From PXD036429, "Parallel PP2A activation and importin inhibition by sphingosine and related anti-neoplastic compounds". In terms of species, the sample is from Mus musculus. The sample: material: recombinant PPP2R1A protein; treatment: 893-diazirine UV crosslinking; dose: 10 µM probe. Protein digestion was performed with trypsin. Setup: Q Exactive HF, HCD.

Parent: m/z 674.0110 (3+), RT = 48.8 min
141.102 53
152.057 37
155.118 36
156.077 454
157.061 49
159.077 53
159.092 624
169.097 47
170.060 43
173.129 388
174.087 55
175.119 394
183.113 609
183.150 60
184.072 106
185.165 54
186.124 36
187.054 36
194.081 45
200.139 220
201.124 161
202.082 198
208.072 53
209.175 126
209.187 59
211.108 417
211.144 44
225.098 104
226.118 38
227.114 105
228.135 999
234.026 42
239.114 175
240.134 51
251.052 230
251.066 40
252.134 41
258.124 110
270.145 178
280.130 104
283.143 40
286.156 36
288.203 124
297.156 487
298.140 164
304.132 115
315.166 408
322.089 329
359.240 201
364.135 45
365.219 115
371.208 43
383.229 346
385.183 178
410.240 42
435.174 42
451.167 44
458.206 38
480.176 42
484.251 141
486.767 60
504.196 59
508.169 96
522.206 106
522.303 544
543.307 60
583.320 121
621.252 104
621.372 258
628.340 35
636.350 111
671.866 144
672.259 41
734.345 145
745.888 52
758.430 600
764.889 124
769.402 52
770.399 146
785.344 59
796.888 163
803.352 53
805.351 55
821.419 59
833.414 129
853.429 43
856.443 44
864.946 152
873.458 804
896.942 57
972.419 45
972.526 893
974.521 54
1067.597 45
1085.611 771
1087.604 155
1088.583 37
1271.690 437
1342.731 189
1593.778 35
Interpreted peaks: 175.119 (y_1+) | 288.203 (y_2+) | 359.240 (y_3+) | 522.303 (y_4+) | 621.372 (y_5+) | 758.430 (y_6+) | 873.458 (y_7+) | 972.526 (y_8+) | 486.767 (y_8++) | 1085.611 (y_9+) | 543.307 (y_9++) | 1271.690 (y_10+) | 636.350 (y_10++) | 1342.731 (y_11+) | 671.866 (y_11++) | 796.888 (y_13++) | 853.429 (y_14++) | 896.942 (y_15++) | 228.135 (b_2+) | 315.166 (b_3+) | 371.208 (y_6-NH3++) | 1067.597 (y_9-H2O+) | 764.889 (y_13-CH4SO++) | 864.946 (y_15-CH4SO++) | 211.108 (b_2-NH3+) | 297.156 (b_3-H2O+) | 298.140 (b_3-NH3+) | 410.240 (b_4-H2O+) | 200.139 (a_2+) | 173.129 (int. SL-CO) | 174.087 (int. NS-CO) | 183.113 (int. SL-H2O) | 184.072 (int. NS-H2O) | 201.124 (int. SL) | 202.082 (int. NS) | 251.052 (int. CM[+15.9949]) | 258.124 (int. AW) | 304.132 (int. SLC) | 322.089 (int. CM[+15.9949]A) | 364.135 (int. LCM[+15.9949]) | 435.174 (int. LCM[+15.9949]A) | 451.167 (int. SLCM[+15.9949]) | 508.169 (int. CM[+15.9949]AW) | 159.092 (immonium W)
Leading candidate: LNSLCM[+15.9949]AWLVDHVYAIR
Confidence: secure
Monoisotopic mass: 2019.0070 Da | Precursor error: +2.1 ppm | Matched intensity: 72% | Backbone bonds with an ion: 14 of 16 | Order not shown by the fragments: L1-N2, C5-M6